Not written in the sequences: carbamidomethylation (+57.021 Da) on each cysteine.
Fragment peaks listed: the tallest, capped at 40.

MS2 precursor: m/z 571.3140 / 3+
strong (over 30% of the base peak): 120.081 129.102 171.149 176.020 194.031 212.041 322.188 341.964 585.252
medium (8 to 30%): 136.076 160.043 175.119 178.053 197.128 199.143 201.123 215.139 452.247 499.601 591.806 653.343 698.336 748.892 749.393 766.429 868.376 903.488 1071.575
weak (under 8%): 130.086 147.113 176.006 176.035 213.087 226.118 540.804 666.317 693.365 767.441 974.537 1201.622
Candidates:
1) VVQGKEPAHLMSLFR, probability 99%
Calculated mass: 1710.9239 Da | Precursor mass error: -2.2 ppm | Share of listed intensity explained: 35% | Bond coverage: 8 of 14 | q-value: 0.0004 | Source protein: Gelsolin (LOC106563231, A0A1S3KZK5) | Order not fixed by the main ion series: G4-E6, P7-A8, M11-L13
Matched peaks: 171.149 = a2, 322.188 = y2, 120.081 = immonium F, 199.143 = b2, 766.429 = y6, 1071.575 = y9, 175.119 = y1, 653.343 = y5, 749.393 = y13-NH3^2+i, 748.892 = y13-NH3^2, 591.806 = y10-H2O^2, 903.488 = y7, 452.247 = y7^2, 693.365 = y12^2

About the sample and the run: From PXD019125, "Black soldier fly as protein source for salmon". Sampled organism(s): Salmo salar. Protein digestion was performed with trypsin. Setup: Q Exactive, HCD.